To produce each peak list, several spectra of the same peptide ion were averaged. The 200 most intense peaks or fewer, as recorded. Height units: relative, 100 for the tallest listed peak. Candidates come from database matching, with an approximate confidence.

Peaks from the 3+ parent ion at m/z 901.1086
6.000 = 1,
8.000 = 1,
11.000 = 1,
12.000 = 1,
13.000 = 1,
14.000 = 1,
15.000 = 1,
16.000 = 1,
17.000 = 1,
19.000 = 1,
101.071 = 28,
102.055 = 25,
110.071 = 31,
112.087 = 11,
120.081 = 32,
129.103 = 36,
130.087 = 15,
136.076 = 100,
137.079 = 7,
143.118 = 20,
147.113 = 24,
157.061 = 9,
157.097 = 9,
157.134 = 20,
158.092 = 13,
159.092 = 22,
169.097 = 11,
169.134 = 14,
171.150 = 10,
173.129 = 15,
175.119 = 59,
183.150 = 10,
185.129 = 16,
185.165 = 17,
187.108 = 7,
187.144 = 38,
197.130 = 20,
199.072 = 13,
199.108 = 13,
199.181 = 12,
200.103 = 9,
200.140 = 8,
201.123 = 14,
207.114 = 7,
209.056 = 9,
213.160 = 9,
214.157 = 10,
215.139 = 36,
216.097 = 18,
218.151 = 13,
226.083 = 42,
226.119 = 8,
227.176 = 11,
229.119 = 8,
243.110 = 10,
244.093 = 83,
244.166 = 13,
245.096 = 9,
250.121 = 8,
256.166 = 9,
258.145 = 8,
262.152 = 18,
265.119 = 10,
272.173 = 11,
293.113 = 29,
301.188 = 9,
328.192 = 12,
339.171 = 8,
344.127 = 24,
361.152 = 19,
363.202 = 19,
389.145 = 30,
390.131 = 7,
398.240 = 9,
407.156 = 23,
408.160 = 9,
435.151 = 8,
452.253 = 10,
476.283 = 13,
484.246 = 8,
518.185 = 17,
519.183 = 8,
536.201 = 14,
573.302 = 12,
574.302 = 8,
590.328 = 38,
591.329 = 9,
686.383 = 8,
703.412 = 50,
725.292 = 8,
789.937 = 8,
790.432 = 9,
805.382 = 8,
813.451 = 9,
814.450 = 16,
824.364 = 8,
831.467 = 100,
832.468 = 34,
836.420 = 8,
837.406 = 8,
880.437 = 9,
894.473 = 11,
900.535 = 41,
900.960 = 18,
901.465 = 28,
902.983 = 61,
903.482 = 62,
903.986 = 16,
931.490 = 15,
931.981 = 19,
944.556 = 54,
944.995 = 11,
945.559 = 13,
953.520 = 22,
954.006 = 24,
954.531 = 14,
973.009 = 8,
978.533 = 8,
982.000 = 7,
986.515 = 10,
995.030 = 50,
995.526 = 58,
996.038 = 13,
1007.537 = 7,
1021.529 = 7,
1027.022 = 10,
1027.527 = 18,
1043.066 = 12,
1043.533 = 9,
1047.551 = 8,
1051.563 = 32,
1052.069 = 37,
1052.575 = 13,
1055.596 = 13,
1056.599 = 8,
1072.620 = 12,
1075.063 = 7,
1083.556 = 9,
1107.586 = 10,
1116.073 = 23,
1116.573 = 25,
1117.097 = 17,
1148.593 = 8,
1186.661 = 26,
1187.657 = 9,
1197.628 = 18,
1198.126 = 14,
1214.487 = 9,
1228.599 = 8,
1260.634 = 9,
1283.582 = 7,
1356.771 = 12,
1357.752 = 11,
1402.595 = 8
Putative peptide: ENYEIM[Oxidation]TPESIGLNQIQLNLTSR, carrying a sodium ion in place of a proton (+21.982 Da) at an undetermined site
Reliability: 0.99
Other contenders: nothing close
Peak labels: immonium Q = 101.071, a1 = 102.055, immonium R-17 = 112.087, immonium Y = 136.076, immonium Y 13C = 137.079, y1-17 = 158.092, internal SI-28 = 173.129, y1 = 175.119, internal LT-28 = 187.144, internal LT-18 = 197.130, internal TP = 199.108, internal SI = 201.123, internal LT = 215.139, a2 = 216.097, b2-18 = 226.083, internal NQ = 243.110, b2 = 244.093, b2 13C = 245.096, internal SIG = 258.145, y2 = 262.152, internal YE-28 = 265.119, internal YE = 293.113, y3 = 363.202, b3-18 = 389.145, b3-17 = 390.131, internal IGLN = 398.240, b3 = 407.156, b3 13C = 408.160, y4 = 476.283, internal NQIQ = 484.246, b4-18 = 518.185, b4-18 13C = 519.183, b4 = 536.201, y5-17 = 573.302, y5-17 13C = 574.302, y5 = 590.328, y5 13C = 591.329, y6-17 = 686.383, y6 = 703.412, y7-18 = 813.451, y7-17 = 814.450, y7 = 831.467, y7 13C = 832.468, y16-17^2 = 894.473, y16^2 = 902.983, y16^2 13C = 903.482, y16^2 13C2 = 903.986, y8 = 944.556, y17-17^2 = 944.995, y8 13C = 945.559, y17^2 = 953.520, y17^2 13C = 954.006, y18-64^2 = 995.030, y18-64^2 13C = 995.526, y18-64^2 13C2 = 996.038, y18^2 = 1027.022, y18^2 13C = 1027.527, y19-64^2 = 1051.563, y19-64^2 13C = 1052.069, y19-64^2 13C2 = 1052.575, y9-17 = 1055.596, y9-17 13C = 1056.599, y9 = 1072.620, y19-17^2 = 1075.063, y19^2 = 1083.556, y10 = 1186.661, y10 13C = 1187.657, b10-18 = 1214.487, y12 = 1356.771, b12 = 1402.595

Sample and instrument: Organism: Escherichia coli. These are HCD spectra.